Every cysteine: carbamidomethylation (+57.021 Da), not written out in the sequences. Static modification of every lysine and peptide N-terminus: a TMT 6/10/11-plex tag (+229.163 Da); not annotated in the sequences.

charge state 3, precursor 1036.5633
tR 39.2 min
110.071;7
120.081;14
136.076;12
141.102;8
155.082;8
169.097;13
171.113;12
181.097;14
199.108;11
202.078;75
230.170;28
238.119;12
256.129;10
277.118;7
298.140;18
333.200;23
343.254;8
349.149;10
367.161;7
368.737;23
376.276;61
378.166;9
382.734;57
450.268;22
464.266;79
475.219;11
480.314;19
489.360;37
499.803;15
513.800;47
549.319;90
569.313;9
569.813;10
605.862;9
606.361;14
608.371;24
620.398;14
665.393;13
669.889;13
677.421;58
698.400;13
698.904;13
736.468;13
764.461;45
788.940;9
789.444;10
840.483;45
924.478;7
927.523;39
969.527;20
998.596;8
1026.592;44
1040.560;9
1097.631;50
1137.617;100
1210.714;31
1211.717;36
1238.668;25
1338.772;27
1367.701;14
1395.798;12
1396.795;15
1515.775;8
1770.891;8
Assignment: IHQGVYVALQGPTFETPAEYGMIK
Chance of being right: 99%
Modified residues: only the fixed ones
Formula: C138[13C]8H225N31[15N]2O39S
Theoretical neutral mass: 3106.6567 Da
Mass error: +3.6 ppm
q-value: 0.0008
Order not fixed by the main ion series: P12-F14
Ions assigned:
  110.071 immonium H
  120.081 immonium F
  136.076 immonium Y
  141.102 int. PA-CO
  155.082 int. GP
  169.097 int. PA
  171.113 int. VA
  181.097 int. PT-H2O
  199.108 int. PT
  230.170 whole tag
  238.119 int. GPT-H2O
  256.129 int. GPT
  277.118 int. FE
  298.140 int. PAE
  333.200 b4 2+
  343.254 b1
  376.276 y1
  378.166 int. TFE
  382.734 b5 2+
  464.266 b6 2+
  475.219 int. PTFE
  480.314 b2
  489.360 y2
  513.800 b7 2+
  549.319 b8 2+
  569.313 y8 2+
  569.813 y8 2+ isotope
  605.862 b9 2+
  606.361 b9 2+ isotope
  608.371 b3
  620.398 y3
  665.393 b4
  669.889 b10 2+
  677.421 y4
  698.400 b11 2+
  698.904 b11 2+ isotope
  736.468 a5
  764.461 b5
  788.940 b13-NH3 2+
  789.444 b13-NH3 2+ isotope
  840.483 y5
  927.523 b6
  969.527 y6
  998.596 a7
  1026.592 b7
  1040.560 y7
  1097.631 b8
  1137.617 y8
  1210.714 b9
  1211.717 b9 isotope
  1238.668 y9
  1338.772 b10
  1367.701 y10
  1395.798 b11
  1396.795 b11 isotope

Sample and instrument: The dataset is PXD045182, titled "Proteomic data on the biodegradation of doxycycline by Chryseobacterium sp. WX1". The specimen is from Chryseobacterium sp. P567. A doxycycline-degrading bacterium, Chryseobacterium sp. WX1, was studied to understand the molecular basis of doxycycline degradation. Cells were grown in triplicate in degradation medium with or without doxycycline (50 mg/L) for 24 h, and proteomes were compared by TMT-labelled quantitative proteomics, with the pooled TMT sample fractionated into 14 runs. Sample details: strain: WX1; material: cells; time: 24 h; medium: doxycycline degradation medium. Digestion protease: trypsin. Fragmentation: HCD; instrument: Orbitrap Exploris 480.